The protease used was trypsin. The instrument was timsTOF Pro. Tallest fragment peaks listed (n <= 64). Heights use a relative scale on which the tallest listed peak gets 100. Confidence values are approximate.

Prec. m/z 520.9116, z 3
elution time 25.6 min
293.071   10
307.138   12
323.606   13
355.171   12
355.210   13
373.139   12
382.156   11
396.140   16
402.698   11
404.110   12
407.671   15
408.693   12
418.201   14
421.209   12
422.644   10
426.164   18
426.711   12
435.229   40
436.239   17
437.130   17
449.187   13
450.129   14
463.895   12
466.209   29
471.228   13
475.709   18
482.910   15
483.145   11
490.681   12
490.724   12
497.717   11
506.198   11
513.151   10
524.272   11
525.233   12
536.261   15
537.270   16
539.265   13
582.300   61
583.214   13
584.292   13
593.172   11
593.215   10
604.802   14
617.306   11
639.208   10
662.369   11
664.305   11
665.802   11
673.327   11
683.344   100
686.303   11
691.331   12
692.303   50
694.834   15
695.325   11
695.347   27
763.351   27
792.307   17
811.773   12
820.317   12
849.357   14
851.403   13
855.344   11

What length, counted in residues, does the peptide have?
Length: 12 residues.

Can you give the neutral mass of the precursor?
1559.713 Da, obtained as 3 × (m/z − 1.00728).

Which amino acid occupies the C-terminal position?
It is arginine (R).

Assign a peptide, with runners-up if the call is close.
DGHRPEWTFYPR
Chance of being right: 99%

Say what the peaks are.
y3-NH3 418.201
y3 435.229
b4-NH3 449.187
b4 466.209
y7-H2O²⁺ 490.724
y4 582.300
y9-H2O²⁺ 617.306
a6 664.305
y5 683.344
b6 692.303
y10²⁺ 694.834
y6-H2O 851.403

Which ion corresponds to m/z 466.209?
Assignment for m/z 466.209: b4, i.e. the first 4 residues (DGHR), charge 1+.

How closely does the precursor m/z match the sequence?
A theoretical m/z of 520.9163 puts the error at -9.0 ppm.

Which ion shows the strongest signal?
m/z 683.344 represents y5, namely the last 5 residues (TFYPR), charge 1+.